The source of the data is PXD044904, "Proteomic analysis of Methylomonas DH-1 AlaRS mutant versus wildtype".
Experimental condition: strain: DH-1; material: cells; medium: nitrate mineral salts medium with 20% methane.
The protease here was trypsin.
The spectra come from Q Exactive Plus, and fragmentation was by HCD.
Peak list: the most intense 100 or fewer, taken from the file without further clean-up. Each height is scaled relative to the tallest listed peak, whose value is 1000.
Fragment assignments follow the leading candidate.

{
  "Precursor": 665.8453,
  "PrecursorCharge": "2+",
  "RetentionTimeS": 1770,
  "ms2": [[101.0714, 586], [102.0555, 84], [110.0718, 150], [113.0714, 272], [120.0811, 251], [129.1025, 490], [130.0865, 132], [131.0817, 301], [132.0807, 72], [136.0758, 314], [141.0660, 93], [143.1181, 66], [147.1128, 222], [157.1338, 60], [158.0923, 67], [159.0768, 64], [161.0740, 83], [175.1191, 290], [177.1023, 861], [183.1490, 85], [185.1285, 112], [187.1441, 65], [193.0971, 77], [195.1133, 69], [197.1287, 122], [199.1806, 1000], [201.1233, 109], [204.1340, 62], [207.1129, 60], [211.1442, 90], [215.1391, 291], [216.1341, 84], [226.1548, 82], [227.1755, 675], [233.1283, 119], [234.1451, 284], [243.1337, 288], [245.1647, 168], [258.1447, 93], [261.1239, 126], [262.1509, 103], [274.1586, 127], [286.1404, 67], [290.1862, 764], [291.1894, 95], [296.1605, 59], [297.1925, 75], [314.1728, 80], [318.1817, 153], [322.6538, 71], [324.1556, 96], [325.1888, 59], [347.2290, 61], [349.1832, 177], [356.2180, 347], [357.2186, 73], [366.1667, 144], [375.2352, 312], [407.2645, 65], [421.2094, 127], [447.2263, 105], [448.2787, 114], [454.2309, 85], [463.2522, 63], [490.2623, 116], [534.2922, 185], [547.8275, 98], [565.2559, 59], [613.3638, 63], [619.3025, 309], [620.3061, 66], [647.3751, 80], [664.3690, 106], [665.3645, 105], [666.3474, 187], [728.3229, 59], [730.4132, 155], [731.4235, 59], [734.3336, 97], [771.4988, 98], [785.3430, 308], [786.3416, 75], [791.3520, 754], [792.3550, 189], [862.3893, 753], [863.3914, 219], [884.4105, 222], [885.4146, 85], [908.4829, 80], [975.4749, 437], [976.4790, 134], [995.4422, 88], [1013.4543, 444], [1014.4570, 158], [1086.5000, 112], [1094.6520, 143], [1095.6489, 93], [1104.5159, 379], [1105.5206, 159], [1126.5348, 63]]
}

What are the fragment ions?
175.1191 = y1, 262.1509 = y2, 375.2352 = y3, 490.2623 = y4, 619.3025 = y5, 734.3336 = y6, 791.3520 = y7, 862.3893 = y8, 975.4749 = y9, 1104.5159 = y10, 227.1755 = b2, 356.2180 = b3, 158.0923 = y1-NH3, 1086.5000 = y10-H2O, 199.1806 = a2, 296.1605 = internal ELA-H2O, 314.1728 = internal ELA, 102.0555 = Imm-E, 357.2186 = b3 isotope, 620.3061 = y5 isotope, 792.3550 = y7 isotope, 863.3914 = y8 isotope, 976.4790 = y9 isotope, 1105.5206 = y10 isotope

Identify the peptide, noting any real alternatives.
* LLELAGDEDLSR | 99%

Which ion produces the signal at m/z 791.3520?
The ion at m/z 791.3520 is y7, corresponding to the last 7 residues (GDEDLSR), charge 1+.